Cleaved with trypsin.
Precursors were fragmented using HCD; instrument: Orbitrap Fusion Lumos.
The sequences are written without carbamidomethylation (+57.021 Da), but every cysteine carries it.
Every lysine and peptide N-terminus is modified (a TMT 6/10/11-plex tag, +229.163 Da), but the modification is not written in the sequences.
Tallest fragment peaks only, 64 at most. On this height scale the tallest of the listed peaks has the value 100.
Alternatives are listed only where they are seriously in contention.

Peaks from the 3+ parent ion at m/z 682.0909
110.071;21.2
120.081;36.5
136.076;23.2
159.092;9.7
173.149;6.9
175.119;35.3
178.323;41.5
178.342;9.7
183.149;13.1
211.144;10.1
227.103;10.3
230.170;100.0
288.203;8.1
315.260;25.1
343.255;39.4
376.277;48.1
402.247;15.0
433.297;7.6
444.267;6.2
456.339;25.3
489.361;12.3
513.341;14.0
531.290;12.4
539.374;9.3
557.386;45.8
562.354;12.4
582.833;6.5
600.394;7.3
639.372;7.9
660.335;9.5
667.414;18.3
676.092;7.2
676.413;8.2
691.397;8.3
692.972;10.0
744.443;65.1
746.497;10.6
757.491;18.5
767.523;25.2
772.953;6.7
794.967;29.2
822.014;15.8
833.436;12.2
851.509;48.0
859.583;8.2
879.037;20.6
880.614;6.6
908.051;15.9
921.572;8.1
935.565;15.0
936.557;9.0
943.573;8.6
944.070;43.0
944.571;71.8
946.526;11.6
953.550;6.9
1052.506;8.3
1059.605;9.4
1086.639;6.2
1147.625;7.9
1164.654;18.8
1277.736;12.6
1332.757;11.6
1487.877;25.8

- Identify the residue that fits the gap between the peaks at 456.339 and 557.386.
  The gap comes to 101.047. The residue that fits is threonine (T), residue mass 101.048.

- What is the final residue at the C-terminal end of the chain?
  R, that is, arginine.

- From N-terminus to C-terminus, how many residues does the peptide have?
  13 residues long.

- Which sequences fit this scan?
  ILTPIIFKEENLR
Assignment confidence: 0.99

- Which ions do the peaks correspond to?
  175.119: y1 +R, 288.203: y2 +L, 402.247: y3 +N, 531.290: y4 +E, 660.335: y5 +E, 1164.654: y7 +FK, 582.833: y7²⁺, 1277.736: y8 +I, 639.372: y8²⁺, 1487.877: y10 +PI, 744.443: y10²⁺, 794.967: y11²⁺ +T, 851.509: y12²⁺ +L, 343.255: b1 +I, 456.339: b2 +L, 557.386: b3 +T, 767.523: b5 +PI, 880.614: b6 +I, 692.972: b8²⁺ +FK, 757.491: b9²⁺ +E, 822.014: b10²⁺ +E, 879.037: b11²⁺ +N, 1147.625: y7-NH3, 539.374: b3-H2O, 315.260: a1, 676.092: p-H2O³⁺, 676.413: p-NH3³⁺, 183.149: int. PI-CO, 211.144: int. PI, 120.081: Imm-F, 230.170: intact tag

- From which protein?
  Small ribosomal subunit protein mS22 (MRPS22, P82650), residues 204 to 216.